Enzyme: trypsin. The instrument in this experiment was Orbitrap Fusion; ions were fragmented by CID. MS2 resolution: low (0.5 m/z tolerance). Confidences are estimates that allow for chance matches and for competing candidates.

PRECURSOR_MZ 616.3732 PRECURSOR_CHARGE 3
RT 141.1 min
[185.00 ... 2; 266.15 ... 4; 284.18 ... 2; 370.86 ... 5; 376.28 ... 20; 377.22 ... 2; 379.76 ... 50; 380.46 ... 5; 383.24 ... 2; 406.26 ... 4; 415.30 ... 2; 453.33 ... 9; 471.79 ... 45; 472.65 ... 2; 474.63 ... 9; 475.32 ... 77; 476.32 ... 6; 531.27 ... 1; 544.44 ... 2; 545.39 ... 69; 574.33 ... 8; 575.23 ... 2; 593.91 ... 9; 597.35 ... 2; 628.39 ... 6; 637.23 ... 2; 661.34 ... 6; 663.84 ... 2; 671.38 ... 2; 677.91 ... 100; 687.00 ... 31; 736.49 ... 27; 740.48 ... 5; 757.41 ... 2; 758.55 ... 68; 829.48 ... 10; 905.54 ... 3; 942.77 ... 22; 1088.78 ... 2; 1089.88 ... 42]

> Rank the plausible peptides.
(+229.16)-GLNVSELFPSVVK(+229.16), 99%

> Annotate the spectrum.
{"b11-H2O^2+": 677.91, "y2": 475.32, "b8^2+": 545.39, "y5": 758.55, "y5^2+": 379.76, "b7^2+": 471.79, "b11^2+": 687.00, "b12^2+": 736.49, "y1": 376.28, "b6": 829.48, "b9^2+": 593.91, "y6^2+": 453.33, "y2 M+1": 476.32, "y4": 661.34, "b10-H2O^2+": 628.39, "y5-H2O": 740.48, "b6-H2O^2+": 406.26, "y6": 905.54, "b10^2+": 637.23, "b6^2+": 415.30, "y1 M+1": 377.22}

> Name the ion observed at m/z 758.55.
That peak, m/z 758.55, is y5: the last 5 residues (PSVVK), charge 1+.

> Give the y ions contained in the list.
y1, y2, y4, y5 and y6.

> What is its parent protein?
AP-3 complex subunit beta (PAPYR_3863, A0ABQ8URH9), residues 46 to 58.